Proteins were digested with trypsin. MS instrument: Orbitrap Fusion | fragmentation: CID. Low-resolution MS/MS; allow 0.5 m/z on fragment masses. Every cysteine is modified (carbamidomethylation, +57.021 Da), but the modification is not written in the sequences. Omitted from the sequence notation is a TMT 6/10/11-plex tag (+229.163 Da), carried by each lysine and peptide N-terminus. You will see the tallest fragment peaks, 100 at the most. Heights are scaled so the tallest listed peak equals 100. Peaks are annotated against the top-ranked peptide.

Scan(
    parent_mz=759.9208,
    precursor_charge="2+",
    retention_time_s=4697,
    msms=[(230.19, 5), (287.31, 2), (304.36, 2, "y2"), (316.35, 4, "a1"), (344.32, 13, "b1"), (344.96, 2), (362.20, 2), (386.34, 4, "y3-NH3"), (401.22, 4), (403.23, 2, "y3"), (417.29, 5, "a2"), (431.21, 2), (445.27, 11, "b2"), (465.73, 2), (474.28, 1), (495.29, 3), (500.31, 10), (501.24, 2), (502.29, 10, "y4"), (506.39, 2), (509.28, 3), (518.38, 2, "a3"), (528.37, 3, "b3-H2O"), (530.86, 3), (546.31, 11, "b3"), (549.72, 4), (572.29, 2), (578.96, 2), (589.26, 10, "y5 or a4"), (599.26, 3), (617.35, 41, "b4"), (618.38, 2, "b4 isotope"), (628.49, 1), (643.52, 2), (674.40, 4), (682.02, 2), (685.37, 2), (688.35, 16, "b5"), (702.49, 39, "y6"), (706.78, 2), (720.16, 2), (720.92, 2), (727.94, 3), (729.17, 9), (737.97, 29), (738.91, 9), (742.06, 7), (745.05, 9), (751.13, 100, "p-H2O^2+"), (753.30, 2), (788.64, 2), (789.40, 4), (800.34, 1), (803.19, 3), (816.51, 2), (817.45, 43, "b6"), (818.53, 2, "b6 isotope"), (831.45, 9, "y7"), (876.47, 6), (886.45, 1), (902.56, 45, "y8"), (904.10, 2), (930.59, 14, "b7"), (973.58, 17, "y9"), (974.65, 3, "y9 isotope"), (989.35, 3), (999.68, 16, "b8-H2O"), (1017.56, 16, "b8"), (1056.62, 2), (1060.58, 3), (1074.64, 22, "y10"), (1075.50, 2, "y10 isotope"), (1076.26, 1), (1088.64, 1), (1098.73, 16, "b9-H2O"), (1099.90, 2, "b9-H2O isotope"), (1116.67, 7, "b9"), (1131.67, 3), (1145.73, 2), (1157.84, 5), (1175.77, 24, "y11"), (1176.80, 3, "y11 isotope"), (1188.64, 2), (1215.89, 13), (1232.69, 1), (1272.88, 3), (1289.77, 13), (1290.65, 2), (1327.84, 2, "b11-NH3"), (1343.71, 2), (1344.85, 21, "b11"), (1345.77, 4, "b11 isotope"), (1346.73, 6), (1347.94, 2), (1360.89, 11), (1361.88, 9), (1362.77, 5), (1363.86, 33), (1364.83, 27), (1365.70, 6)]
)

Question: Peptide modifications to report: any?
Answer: None.

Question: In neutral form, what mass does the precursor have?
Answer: From (m/z − 1.00728) × 2 we get 1517.827 Da.

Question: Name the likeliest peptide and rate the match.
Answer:
1. NTTAAELSVVER (prob. 99%)

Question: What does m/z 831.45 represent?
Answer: m/z: 831.45 | Ion: y7 | Description: the last 7 residues (ELSVVER), charge 1+

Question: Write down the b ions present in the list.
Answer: b1, b2, b3, b4, b5, b6, b7, b8, b9 and b11.